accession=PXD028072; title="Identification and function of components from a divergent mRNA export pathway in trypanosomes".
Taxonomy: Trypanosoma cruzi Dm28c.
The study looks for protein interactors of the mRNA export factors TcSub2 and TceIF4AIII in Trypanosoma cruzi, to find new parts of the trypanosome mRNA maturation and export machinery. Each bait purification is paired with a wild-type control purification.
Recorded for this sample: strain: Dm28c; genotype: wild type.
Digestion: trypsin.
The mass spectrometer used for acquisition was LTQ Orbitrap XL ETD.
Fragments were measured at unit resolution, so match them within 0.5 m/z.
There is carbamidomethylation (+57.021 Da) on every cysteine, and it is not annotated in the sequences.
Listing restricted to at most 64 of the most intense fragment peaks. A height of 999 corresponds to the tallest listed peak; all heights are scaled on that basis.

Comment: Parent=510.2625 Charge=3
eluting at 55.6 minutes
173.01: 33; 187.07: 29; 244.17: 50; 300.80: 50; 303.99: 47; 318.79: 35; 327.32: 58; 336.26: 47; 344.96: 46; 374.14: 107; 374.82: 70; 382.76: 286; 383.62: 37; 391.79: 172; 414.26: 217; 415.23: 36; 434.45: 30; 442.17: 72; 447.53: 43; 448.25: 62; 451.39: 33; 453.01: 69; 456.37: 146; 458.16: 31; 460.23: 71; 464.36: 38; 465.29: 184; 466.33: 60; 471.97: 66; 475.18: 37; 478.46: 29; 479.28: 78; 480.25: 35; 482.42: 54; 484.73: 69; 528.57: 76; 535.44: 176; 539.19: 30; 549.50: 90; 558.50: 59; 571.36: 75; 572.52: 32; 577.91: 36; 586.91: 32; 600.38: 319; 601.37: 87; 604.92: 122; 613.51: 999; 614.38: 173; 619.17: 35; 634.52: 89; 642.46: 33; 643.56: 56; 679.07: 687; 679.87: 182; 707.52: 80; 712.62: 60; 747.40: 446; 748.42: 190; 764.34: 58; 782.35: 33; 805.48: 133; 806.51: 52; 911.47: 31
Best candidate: DGMRPPQFWGLPK (99%)
PTMs: none | Elemental formula: C71H105N19O17S | Calculated mass: 1527.7657 Da | Precursor mass error: +0.0 ppm | Intensity explained: 66% | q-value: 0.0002 | Order not shown by the fragments: P5-Q7, P12-K13
Peak labels: 173.01: b2 | 244.17: y2 | 303.99: b3 | 374.14: y6(2+) | 382.76: b7-H2O(2+) | 391.79: b7(2+) | 414.26: y4 | 415.23: y4 M+1 | 442.17: b4-H2O | 456.37: b8-H2O(2+) | 460.23: b4 | 465.29: b8(2+) | 535.44: y9(2+) | 549.50: b9-H2O(2+) | 586.91: b10(2+) | 600.38: y5 | 601.37: y5 M+1 | 613.51: y10(2+) | 634.52: b11-H2O(2+) | 679.07: y11(2+) | 707.52: y12(2+) | 747.40: y6 | 748.42: y6 M+1 | 782.35: b7